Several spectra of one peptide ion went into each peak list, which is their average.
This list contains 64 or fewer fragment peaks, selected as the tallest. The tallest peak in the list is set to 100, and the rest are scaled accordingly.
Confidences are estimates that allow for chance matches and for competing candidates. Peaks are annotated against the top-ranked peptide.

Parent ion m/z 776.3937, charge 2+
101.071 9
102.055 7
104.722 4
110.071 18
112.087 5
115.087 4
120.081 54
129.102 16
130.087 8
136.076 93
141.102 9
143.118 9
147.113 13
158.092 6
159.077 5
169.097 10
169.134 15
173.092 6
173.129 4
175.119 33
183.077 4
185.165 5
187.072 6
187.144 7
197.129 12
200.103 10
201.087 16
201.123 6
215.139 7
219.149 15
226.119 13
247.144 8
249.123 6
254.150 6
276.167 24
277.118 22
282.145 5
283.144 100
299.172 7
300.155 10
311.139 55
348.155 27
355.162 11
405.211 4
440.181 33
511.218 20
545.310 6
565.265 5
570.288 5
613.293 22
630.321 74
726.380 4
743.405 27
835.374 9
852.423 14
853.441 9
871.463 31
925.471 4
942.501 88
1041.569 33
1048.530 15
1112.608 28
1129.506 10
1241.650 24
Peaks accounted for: y1+ +R at 175.119; y2+ +T at 276.167; y3+ +E at 405.211; y5+ +PQ at 630.321; y6+ +L at 743.405; y7+ +Q at 871.463; y8+ +A at 942.501; y9+ +V at 1041.569; y10+ +A at 1112.608; y11+ +E at 1241.650; b2+ +YF at 311.139; b3+ +E at 440.181; b4+ +A at 511.218; y1-NH3+ at 158.092; y5-NH3+ at 613.293; y6-NH3+ at 726.380; y8-NH3+ at 925.471; a2+ at 283.144; internal EA-CO at 173.092; internal EA-H2O at 183.077; internal AQ at 200.103; internal EA at 201.087; internal PQ at 226.119; internal FE-CO at 249.123; internal FE at 277.118; internal EAV-H2O at 282.145; internal VAQ at 299.172; internal EAV at 300.155; internal FEA at 348.155; internal PQE at 355.162; imm Q at 101.071; imm E at 102.055; imm R-NH3 at 112.087; imm F at 120.081; imm Y at 136.076
First choice: YFEAVAQLPQETR, almost certain, 99%
PTMs: none
Molecular formula: C70H106N18O22
Intensity explained: 78%
Taxon: Escherichia coli
Residues the ladder does not order: Y1-F2, P9-Q10

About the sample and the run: Origin (species): Escherichia coli. Fragmentation mode: HCD.